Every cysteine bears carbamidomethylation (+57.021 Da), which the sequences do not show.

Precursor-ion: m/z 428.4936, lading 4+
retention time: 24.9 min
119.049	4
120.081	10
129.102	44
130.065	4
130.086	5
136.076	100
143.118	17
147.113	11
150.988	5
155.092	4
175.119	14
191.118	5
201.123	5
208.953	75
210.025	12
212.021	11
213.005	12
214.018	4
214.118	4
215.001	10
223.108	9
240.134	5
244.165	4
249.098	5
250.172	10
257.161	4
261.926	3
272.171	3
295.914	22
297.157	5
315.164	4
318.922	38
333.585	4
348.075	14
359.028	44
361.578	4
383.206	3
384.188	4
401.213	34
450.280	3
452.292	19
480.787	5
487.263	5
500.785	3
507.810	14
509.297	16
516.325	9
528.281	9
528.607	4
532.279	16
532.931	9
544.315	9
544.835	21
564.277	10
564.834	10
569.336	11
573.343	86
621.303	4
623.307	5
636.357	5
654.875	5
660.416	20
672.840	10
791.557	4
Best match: unidentified
Precursor neutral mass: 1709.945 Da

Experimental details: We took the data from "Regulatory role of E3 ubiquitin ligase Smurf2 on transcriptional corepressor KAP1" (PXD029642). The analysed material came from Homo sapiens. Conditions of this sample: strain: HEK293T; material: cells; genotype: FLAG-KAP1 overexpression. The digest was prepared with trypsin. Tandem mass spectra were obtained on Q Exactive by means of HCD fragmentation.